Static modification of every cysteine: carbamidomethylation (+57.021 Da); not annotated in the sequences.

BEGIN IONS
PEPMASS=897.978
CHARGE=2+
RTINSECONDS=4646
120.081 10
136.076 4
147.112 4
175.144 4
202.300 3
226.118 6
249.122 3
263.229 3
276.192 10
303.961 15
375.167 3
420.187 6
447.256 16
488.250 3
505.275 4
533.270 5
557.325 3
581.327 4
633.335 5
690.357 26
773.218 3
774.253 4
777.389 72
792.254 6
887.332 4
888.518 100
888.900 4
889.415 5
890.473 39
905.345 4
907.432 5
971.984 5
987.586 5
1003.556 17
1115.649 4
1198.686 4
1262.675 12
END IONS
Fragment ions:
* 147.11 = y1 +K
* 581.33 = y5
* 888.52 = y8 +PPL
* 987.59 = y9 +V
* 1115.65 = y10 +Q
* 1262.68 = y11 +M(+15.99)
* 249.12 = b2 +FT
* 420.19 = b4 +GN
* 533.27 = b5 +I
* 907.43 = b8 +M(+15.99)QV
* 1198.69 = y11-64
* 889.42 = b8-18
* 505.28 = a5
* 375.17 = internal NIM(+15.99)
* 488.25 = internal IM(+15.99)QV
* 120.08 = immonium F
* 136.08 = immonium Y
Matches:
#1 FTGNIM(+15.99)QVPPLYSALK [secure, 99%]
Formula: C83H131N19O23S
Calculated monoisotopic mass: 1793.9386 Da
Backbone bonds with an ion: 8 of 15
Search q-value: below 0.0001
Protein: Pseudouridylate synthase TRUB1 (Trub1, Q8C0D0)
Protein positions: 177-192
Measured neutral mass: 1793.941 Da

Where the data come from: The biological source of the sample is Mus musculus. Sample conditions: strain: mHippoE-2; material: hippocampal cell line lysate; extract: RNA pulldown, streptavidin-agarose, biotin elution. Digested with trypsin. Acquisition was done on Q Exactive HF.